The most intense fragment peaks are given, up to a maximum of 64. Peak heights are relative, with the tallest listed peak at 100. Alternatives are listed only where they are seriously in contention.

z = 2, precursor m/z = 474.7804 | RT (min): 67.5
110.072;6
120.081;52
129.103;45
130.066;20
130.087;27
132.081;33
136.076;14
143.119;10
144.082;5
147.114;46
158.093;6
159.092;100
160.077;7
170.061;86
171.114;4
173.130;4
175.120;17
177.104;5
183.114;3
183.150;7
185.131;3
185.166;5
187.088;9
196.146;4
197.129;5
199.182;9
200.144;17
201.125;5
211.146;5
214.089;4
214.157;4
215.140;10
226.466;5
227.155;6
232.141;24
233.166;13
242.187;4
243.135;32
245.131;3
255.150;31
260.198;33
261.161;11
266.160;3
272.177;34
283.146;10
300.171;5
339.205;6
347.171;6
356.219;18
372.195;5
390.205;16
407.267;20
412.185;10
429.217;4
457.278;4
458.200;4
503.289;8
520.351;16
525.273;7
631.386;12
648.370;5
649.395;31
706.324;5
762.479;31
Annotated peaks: 147.114 is y1, 260.198 is y2, 407.267 is y3, 520.351 is y4, 649.395 is y5, 762.479 is y6, 300.171 is b2, 429.217 is b3, 129.103 is y1-H2O, 130.087 is y1-NH3, 242.187 is y2-H2O, 631.386 is y5-H2O, 272.177 is a2, 215.140 is internal-LE-CO, 233.166 is internal-LF-CO, 243.135 is internal-LE, 261.161 is internal-LF, 356.219 is internal-LEL, 372.195 is internal-ELF-H2O, 390.205 is internal-ELF, 503.289 is internal-LELF, 120.081 is imm F, 159.092 is imm W
Ranking: {"WLELFLK": "low, 50%", "WLELFIK": "low, 50%"}
The I/L forms fit the peaks equally well.
Measured neutral mass: 947.546 Da

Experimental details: enzyme=trypsin. Precursors were fragmented using HCD.